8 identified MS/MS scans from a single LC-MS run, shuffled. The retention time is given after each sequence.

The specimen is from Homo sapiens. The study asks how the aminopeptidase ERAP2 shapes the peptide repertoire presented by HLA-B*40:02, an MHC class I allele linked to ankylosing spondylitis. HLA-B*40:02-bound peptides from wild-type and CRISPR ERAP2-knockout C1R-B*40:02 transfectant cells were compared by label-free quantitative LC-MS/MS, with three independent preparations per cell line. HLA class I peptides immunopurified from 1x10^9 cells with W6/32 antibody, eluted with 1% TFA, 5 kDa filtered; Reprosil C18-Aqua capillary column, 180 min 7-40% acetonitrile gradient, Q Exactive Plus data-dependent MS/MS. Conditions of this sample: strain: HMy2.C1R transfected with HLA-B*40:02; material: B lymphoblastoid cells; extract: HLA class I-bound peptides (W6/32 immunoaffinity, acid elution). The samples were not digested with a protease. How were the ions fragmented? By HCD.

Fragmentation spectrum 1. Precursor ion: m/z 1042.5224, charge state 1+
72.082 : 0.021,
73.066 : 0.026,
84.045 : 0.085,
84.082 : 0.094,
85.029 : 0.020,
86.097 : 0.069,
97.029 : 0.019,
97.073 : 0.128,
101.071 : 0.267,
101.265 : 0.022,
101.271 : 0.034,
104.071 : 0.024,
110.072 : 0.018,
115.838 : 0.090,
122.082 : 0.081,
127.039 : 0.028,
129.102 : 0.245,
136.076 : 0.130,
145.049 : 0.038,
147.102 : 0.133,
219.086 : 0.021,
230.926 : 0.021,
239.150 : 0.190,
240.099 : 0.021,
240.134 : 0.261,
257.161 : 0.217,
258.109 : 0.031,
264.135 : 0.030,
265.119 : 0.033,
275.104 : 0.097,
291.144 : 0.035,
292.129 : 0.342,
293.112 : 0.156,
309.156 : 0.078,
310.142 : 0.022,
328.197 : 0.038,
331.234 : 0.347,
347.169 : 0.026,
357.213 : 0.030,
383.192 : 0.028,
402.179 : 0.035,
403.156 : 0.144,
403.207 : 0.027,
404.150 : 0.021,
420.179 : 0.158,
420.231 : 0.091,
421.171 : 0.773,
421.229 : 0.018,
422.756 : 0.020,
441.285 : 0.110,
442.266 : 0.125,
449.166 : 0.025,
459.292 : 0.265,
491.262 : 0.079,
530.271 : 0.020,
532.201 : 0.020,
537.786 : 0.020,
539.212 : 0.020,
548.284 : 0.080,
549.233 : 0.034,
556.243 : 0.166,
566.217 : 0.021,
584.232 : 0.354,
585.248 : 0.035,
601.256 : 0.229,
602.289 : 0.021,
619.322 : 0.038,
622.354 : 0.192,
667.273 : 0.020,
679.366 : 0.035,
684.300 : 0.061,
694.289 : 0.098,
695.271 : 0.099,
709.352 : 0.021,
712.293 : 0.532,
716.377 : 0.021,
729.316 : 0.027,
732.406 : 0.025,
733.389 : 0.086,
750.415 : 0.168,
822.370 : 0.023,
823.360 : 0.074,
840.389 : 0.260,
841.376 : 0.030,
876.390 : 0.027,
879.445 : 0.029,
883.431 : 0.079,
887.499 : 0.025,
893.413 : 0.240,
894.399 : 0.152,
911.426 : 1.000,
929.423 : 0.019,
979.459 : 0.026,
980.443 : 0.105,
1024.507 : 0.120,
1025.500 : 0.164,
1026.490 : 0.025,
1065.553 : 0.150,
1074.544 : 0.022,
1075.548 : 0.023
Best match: YEQYQKAL (prob. 99%)
Peak labels: {"y3 +KAL": 331.234, "y4 +Q": 459.292, "y5 +Y": 622.354, "y6 +Q": 750.415, "b2 +YE": 293.112, "b3 +Q": 421.171, "b4 +Y": 584.232, "b5 +Q": 712.293, "b6 +K": 840.389, "b7 +A": 911.426, "y4-H2O": 441.285, "y4-NH3": 442.266, "y6-NH3": 733.389, "b5-H2O": 694.289, "b5-NH3": 695.271, "b6-H2O": 822.370, "b6-NH3": 823.360, "b7-H2O": 893.413, "b7-NH3": 894.399, "a2": 265.119, "a4": 556.243, "a5": 684.300, "a7": 883.431, "precursor-H2O": 1024.507, "precursor-NH3": 1025.500, "int. EQ-H2O": 240.099, "int. QK": 257.161, "int. EQ": 258.109, "int. QY-CO": 264.135, "int. QY": 292.129, "int. QKA": 328.197, "int. YQKA": 491.262, "int. QYQK": 548.284, "int. EQYQ": 549.233, "Imm-E-H2O": 84.045, "Imm-K-NH3": 84.082, "Imm-L/I": 86.097, "Imm-Q": 101.071, "Imm-Y": 136.076}
Retention time: 44.4 min

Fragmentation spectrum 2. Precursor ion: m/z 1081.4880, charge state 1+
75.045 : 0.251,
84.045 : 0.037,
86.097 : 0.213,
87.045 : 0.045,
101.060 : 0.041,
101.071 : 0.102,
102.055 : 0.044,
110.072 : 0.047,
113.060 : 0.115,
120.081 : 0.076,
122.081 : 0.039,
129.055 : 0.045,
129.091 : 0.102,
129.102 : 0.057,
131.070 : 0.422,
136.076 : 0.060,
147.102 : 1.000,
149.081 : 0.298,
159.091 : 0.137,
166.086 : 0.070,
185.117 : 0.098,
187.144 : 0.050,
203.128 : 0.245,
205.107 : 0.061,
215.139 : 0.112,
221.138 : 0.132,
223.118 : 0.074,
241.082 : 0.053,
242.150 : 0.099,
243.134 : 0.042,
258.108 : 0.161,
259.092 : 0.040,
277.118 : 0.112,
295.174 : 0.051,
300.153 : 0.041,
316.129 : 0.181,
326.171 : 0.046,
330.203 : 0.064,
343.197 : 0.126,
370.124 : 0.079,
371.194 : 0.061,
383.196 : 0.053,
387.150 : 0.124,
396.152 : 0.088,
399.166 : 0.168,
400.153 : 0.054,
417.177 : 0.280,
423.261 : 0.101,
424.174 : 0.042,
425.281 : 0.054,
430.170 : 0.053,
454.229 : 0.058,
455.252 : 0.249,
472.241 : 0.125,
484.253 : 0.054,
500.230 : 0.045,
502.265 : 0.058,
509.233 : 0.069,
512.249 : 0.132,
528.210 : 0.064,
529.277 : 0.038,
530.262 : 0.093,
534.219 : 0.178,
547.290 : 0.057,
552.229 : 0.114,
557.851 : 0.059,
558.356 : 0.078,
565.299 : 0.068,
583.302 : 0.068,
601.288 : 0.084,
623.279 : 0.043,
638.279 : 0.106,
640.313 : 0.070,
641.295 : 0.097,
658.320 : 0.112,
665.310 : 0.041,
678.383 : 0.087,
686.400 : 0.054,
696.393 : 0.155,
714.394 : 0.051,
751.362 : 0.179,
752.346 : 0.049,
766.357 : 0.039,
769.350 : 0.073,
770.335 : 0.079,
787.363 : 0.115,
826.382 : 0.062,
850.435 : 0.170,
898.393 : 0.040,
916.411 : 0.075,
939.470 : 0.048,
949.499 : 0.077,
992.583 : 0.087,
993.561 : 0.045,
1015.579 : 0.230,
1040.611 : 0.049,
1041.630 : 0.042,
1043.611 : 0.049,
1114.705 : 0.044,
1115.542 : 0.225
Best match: WETLQEEF (prob. 99%)
Peak labels: {"y1 +F": 166.086, "y3 +EE": 424.174, "y4 +Q": 552.229, "y5 +L": 665.310, "y6 +T": 766.357, "b2 +WE": 316.129, "b3 +T": 417.177, "b4 +L": 530.262, "b5 +Q": 658.320, "b6 +E": 787.363, "b7 +E": 916.411, "y2-H2O": 277.118, "y4-H2O": 534.219, "b4-H2O": 512.249, "b5-H2O": 640.313, "b5-NH3": 641.295, "b6-H2O": 769.350, "b6-NH3": 770.335, "b7-H2O": 898.393, "a4": 502.265, "int. TLQ": 343.197, "int. LQE": 371.194, "int. QEE": 387.150, "int. ETLQ": 472.241, "Imm-E-H2O": 84.045, "Imm-L/I": 86.097, "Imm-Q": 101.071, "Imm-E": 102.055, "Imm-F": 120.081, "Imm-W": 159.091}
Retention time: 87.4 min

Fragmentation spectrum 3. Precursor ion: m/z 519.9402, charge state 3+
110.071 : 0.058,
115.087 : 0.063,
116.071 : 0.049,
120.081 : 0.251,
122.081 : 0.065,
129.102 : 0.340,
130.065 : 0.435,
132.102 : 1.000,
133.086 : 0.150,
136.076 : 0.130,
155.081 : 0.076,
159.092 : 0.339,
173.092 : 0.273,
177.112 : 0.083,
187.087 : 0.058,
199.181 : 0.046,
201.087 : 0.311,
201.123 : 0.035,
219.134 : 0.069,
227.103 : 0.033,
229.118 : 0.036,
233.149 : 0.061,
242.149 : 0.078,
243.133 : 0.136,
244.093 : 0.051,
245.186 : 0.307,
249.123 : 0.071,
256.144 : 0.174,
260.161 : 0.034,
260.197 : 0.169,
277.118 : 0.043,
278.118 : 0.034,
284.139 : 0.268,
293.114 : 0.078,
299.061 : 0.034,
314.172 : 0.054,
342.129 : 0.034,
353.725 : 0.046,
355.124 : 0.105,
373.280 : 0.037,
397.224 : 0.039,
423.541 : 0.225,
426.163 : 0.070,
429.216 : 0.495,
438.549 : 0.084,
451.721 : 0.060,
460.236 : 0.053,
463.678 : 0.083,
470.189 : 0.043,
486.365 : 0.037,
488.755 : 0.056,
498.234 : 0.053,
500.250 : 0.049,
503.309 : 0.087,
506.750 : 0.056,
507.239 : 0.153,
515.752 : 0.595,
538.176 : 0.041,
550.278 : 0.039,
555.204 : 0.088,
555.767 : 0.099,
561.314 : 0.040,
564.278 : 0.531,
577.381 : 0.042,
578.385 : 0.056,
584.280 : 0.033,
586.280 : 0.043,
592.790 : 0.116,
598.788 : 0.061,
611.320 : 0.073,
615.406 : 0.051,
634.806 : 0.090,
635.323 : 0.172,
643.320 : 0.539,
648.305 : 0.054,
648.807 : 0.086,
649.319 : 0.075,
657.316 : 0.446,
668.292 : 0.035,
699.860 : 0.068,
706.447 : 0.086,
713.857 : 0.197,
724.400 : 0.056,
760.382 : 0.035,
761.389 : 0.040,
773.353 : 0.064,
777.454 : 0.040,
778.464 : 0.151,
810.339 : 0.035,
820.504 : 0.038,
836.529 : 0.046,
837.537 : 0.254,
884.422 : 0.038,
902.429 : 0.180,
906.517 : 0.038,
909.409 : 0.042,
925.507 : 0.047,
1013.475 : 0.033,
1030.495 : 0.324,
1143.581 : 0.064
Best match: KEFRPEDQPWLL (prob. 99%)
Peak labels: {"y1 +L": 132.102, "y2 +L": 245.186, "b4": 561.314, "b7 +PED": 902.429, "b7++": 451.721, "b8 +Q": 1030.495, "b8++": 515.752, "b9++ +P": 564.278, "b10++ +W": 657.316, "b11++ +L": 713.857, "b7-H2O": 884.422, "b8-NH3": 1013.475, "b8-H2O++": 506.750, "b8-NH3++": 507.239, "b9-NH3++": 555.767, "b10-NH3++": 648.807, "int. PED": 342.129, "int. PWL": 397.224, "int. PEDQ": 470.189, "int. RPED": 498.234, "Imm-F": 120.081, "Imm-W": 159.092}
Retention time: 82.4 min

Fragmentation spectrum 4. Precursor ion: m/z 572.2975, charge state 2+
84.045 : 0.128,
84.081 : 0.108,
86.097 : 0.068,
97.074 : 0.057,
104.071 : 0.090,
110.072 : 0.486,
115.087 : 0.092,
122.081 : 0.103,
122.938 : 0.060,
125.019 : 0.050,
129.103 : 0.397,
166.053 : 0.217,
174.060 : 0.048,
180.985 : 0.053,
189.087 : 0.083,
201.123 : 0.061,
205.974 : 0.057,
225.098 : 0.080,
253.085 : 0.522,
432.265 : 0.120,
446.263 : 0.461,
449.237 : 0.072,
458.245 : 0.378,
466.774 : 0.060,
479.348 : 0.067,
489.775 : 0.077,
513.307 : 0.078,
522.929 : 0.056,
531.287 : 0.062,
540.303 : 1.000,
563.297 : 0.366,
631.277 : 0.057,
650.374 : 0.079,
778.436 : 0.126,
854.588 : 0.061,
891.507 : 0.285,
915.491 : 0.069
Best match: VEKRHQISM[+15.9949] (prob. 90%)
Peak labels: {"y1 +M[+15.9949]": 166.053, "y2 +S": 253.085, "y5 +HQI": 631.277, "y7 +KR": 915.491, "y7++": 458.245, "b4": 513.307, "b5 +H": 650.374, "b6 +Q": 778.436, "b7 +I": 891.507, "b7++": 446.263, "b8++ +S": 489.775, "y2-CH4SO": 189.087, "y7-H2O++": 449.237, "a2": 201.123, "precursor-CH4SO++": 540.303, "precursor-H2O++": 563.297, "Imm-E-H2O": 84.045, "Imm-K-NH3": 84.081, "Imm-L/I": 86.097, "Imm-H": 110.072}
Retention time: 10.9 min

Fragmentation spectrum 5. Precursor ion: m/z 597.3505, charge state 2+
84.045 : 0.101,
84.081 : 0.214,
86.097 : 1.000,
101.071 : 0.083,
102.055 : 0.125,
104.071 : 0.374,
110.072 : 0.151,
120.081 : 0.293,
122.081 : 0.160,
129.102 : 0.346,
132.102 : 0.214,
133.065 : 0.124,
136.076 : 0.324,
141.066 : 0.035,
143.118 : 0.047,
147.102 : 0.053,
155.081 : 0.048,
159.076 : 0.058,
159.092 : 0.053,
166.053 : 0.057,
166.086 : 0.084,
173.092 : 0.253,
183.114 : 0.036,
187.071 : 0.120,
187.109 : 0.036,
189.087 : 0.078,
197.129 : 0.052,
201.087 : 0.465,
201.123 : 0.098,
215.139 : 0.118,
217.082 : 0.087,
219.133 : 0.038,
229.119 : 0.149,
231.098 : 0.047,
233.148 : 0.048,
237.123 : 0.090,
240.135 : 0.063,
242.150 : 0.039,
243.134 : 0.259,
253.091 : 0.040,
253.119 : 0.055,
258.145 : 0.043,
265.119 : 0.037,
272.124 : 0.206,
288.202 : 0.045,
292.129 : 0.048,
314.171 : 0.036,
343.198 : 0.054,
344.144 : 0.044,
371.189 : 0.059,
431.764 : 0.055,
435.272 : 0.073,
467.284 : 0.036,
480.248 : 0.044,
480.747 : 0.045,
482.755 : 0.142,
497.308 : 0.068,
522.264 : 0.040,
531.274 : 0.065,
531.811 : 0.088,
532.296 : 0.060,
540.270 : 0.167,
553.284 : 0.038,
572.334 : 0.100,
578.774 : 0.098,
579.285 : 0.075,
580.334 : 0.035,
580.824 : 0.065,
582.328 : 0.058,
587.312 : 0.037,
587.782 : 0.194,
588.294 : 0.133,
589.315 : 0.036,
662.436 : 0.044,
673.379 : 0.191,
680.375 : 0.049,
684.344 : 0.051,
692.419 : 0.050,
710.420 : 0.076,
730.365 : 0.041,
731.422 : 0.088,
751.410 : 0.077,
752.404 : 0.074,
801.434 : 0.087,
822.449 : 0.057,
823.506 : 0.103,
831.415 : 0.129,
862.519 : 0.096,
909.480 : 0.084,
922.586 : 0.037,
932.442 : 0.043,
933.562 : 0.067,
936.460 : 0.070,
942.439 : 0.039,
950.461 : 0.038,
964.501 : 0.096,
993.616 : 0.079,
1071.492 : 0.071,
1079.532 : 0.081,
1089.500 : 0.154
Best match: AEAVLKHIAEL (prob. 99%)
Peak labels: {"y1 +L": 132.102, "y5": 582.328, "y6 +K": 710.420, "y7 +L": 823.506, "y8 +V": 922.586, "y9 +A": 993.616, "y9++": 497.308, "b2 +AE": 201.087, "b3 +A": 272.124, "b4 +V": 371.189, "b8": 862.519, "b8++": 431.764, "b9 +A": 933.562, "b9++": 467.284, "b10++ +E": 531.811, "y2-H2O": 243.134, "y3-H2O": 314.171, "y6-H2O": 692.419, "b7-H2O": 731.422, "a2": 173.092, "a4": 343.198, "Imm-E-H2O": 84.045, "Imm-K-NH3": 84.081, "Imm-L/I": 86.097, "Imm-E": 102.055, "Imm-H": 110.072}
Likely also present: GEVSAATGRFSL [z=2] - b2 187.071, y2 219.133, y6 680.375, y7 751.410, y8 822.449, y9 909.480
Retention time: 67.5 min

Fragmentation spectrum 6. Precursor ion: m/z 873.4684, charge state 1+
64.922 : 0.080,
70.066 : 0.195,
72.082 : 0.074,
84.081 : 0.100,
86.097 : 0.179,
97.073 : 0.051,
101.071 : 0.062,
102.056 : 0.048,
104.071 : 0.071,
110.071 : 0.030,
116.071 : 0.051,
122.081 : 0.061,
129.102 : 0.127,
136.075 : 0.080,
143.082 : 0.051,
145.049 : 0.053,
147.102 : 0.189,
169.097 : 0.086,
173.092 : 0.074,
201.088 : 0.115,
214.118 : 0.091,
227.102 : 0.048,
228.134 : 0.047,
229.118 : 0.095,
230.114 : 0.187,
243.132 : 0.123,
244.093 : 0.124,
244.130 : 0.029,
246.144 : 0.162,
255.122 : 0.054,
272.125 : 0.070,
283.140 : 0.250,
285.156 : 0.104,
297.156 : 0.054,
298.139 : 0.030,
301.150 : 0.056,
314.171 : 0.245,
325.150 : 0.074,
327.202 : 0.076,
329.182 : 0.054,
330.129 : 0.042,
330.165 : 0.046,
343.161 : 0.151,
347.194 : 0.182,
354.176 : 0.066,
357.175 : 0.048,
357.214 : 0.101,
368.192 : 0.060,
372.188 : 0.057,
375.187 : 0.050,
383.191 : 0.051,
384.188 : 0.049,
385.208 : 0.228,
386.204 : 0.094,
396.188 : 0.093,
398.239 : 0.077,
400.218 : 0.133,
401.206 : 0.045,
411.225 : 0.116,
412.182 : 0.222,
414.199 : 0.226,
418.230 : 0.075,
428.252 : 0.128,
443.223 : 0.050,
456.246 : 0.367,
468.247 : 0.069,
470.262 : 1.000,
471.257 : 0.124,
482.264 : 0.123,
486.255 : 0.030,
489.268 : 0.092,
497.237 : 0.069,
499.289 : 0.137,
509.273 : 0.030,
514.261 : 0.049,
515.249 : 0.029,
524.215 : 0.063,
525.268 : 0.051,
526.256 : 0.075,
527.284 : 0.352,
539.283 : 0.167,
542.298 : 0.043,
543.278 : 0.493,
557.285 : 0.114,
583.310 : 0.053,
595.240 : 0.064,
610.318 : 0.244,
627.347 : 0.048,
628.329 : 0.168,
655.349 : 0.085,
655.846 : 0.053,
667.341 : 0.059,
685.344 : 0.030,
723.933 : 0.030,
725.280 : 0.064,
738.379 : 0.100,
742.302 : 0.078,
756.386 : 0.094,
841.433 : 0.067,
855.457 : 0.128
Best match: LEAAAATQV (prob. 99%)
Peak labels: {"y2 +QV": 246.144, "y3 +T": 347.194, "y4 +A": 418.230, "y5 +A": 489.268, "b2 +LE": 243.132, "b3 +A": 314.171, "b4 +A": 385.208, "b5 +A": 456.246, "b6 +A": 527.284, "b7 +T": 628.329, "b8 +Q": 756.386, "y2-H2O": 228.134, "y3-H2O": 329.182, "y4-H2O": 400.218, "y4-NH3": 401.206, "y5-H2O": 471.257, "y6-H2O": 542.298, "y6-NH3": 543.278, "b6-H2O": 509.273, "b7-H2O": 610.318, "b8-H2O": 738.379, "a4": 357.214, "a5": 428.252, "a6": 499.289, "precursor-H2O": 855.457, "int. AAA": 214.118, "int. AAT": 244.130, "int. EAA": 272.125, "int. ATQ-H2O": 283.140, "int. AAAA": 285.156, "int. ATQ": 301.150, "int. EAAA": 343.161, "int. AATQ": 372.188, "Imm-V": 72.082, "Imm-L/I": 86.097, "Imm-Q": 101.071, "Imm-E": 102.056}
Retention time: 44.7 min

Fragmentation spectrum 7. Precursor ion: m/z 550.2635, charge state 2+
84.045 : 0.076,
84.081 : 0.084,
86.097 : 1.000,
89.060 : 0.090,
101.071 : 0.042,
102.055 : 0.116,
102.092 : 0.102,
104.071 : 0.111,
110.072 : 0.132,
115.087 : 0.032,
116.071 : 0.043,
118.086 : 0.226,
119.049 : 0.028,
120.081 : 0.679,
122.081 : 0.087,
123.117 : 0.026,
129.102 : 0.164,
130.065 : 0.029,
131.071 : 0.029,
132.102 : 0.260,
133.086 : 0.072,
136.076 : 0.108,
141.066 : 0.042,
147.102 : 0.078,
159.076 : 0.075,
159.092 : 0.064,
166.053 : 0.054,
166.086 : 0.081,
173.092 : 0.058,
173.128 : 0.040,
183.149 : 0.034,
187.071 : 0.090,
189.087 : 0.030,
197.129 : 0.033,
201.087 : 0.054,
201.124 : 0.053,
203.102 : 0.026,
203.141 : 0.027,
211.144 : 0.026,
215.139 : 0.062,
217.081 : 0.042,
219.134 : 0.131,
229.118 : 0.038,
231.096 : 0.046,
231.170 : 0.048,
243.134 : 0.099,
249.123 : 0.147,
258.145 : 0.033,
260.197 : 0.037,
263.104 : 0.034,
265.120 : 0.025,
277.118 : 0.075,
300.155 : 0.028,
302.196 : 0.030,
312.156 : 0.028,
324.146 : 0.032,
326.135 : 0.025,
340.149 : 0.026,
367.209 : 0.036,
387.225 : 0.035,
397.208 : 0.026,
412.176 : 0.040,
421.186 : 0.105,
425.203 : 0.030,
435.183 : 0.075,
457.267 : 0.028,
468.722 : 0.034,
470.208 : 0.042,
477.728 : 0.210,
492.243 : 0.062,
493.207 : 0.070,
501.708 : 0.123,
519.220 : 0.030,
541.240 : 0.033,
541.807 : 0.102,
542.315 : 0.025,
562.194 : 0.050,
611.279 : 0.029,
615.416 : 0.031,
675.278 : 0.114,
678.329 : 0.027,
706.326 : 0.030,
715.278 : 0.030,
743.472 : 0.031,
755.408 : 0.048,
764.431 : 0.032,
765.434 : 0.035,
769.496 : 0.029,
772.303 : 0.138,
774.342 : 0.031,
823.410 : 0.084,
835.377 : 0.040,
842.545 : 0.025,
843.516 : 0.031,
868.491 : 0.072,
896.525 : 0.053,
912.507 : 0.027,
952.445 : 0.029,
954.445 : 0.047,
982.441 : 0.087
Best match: FEWHDGPLV (prob. 99%)
Peak labels: {"y1 +V": 118.086, "y2 +L": 231.170, "y7": 823.410, "y8 +E": 952.445, "b2 +FE": 277.118, "b5 +WHD": 715.278, "b6 +G": 772.303, "b7++ +P": 435.183, "b8 +L": 982.441, "a2": 249.123, "a8": 954.445, "Imm-E-H2O": 84.045, "Imm-L/I": 86.097, "Imm-E": 102.055, "Imm-H": 110.072, "Imm-F": 120.081, "Imm-W": 159.092}
Retention time: 82.4 min

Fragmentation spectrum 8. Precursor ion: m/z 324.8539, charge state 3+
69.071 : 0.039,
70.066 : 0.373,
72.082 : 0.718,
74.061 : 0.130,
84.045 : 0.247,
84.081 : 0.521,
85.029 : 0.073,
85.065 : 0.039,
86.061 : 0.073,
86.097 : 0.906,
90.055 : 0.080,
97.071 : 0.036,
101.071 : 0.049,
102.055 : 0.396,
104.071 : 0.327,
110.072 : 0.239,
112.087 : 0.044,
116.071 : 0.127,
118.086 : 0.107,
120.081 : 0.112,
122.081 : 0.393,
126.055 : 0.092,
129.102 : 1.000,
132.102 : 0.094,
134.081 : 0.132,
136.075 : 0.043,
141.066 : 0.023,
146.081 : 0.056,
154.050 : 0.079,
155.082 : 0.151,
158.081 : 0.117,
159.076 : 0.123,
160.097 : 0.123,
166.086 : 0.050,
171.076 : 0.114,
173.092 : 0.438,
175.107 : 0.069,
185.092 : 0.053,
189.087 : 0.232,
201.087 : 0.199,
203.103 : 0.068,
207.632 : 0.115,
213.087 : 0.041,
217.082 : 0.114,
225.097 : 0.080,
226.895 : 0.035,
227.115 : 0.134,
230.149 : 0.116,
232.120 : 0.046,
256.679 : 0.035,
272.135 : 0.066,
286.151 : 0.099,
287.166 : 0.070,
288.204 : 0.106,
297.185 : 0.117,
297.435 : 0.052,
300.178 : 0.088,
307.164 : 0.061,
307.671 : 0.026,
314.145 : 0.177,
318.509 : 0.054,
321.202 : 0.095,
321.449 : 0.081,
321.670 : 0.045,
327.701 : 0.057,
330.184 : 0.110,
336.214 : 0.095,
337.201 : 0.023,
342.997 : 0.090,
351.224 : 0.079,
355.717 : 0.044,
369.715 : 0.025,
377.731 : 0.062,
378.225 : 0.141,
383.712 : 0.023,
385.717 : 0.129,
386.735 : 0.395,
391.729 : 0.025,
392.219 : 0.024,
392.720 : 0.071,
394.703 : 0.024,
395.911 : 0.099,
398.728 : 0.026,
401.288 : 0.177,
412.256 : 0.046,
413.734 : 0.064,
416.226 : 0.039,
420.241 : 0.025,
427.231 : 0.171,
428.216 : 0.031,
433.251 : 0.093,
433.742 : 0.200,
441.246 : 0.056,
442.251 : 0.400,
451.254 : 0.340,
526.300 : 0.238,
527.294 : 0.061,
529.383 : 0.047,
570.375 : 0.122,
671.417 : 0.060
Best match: AETTKRPAV (prob. 99%)
Peak labels: {"y1 +V": 118.086, "y5": 570.375, "y6 +T": 671.417, "y6++": 336.214, "y7++ +T": 386.735, "y8++ +E": 451.254, "b2 +AE": 201.087, "b7++": 392.720, "y6-NH3++": 327.701, "y7-H2O++": 377.731, "y7-NH3++": 378.225, "y8-H2O++": 442.251, "b7-H2O++": 383.712, "a2": 173.092, "Imm-P": 70.066, "Imm-V": 72.082, "Imm-T": 74.061, "Imm-E-H2O": 84.045, "Imm-K-NH3": 84.081, "Imm-E": 102.055, "Imm-R-NH3": 112.087}
Retention time: 20.0 min